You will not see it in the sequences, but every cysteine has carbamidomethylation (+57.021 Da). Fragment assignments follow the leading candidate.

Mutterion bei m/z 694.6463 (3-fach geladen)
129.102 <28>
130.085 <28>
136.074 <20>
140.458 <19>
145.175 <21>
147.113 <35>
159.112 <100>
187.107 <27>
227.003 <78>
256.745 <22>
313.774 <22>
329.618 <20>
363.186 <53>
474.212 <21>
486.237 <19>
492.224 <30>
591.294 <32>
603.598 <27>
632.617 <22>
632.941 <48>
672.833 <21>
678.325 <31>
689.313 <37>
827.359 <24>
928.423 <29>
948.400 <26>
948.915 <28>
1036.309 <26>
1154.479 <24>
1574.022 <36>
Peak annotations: 147.113 [y1], 363.186 [y3], 492.224 [y4], 591.294 [y5], 678.325 [y6], 928.423 [y8], 603.598 [y15³⁺], 948.400 [y16²⁺], 187.107 [b2], 129.102 [y1-H2O], 130.085 [y1-NH3], 474.212 [y4-H2O], 1154.479 [y10-NH3], 827.359 [y14-H2O²⁺], 159.112 [a2], 136.074 [immonium Y]
Top hit: SVSHENKEQDSYSVESEK (prob. 90%)
Formula: C85H132N24O37 | Mass error: -0.7 ppm | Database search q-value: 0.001 | Protein's organism: Homo sapiens | Stretches of unproven order: S1-V2, H4-D10, S11-Y12, S16-E17

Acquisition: Sample from Homo sapiens. Sample conditions: treatment: bait: KAT6A-TIF2 fusion. Protease used: trypsin. Setup: Orbitrap Exploris 480, HCD.